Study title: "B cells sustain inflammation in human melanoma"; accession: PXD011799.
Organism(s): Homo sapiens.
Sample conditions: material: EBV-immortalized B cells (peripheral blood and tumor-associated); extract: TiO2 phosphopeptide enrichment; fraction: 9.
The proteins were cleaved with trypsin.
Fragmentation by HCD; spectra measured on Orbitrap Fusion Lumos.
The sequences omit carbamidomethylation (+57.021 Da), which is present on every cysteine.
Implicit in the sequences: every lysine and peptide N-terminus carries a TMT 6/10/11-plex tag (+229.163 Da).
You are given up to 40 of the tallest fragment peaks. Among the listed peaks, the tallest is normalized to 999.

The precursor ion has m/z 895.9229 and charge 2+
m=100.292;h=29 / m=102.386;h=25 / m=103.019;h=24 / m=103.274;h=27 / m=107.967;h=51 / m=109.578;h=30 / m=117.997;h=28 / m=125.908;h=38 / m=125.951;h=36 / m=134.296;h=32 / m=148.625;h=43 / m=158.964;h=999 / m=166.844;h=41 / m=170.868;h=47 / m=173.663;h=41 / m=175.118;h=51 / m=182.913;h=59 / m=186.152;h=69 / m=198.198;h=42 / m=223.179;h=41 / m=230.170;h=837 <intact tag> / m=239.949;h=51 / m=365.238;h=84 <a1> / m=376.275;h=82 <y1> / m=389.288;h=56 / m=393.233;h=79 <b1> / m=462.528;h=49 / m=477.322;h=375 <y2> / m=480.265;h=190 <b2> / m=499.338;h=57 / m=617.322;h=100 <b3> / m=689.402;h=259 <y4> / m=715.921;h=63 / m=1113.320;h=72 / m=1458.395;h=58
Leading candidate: YSHSGSSS[+79.9663]PDTK, 0.55 / YSHS[+79.9663]GSSSPDTK, 0.15 / YSHSGSS[+79.9663]SPDTK, 0.15 / YSHSGS[+79.9663]SSPDTK, 0.15
The peaks do not settle the modification site.
Organism: Homo sapiens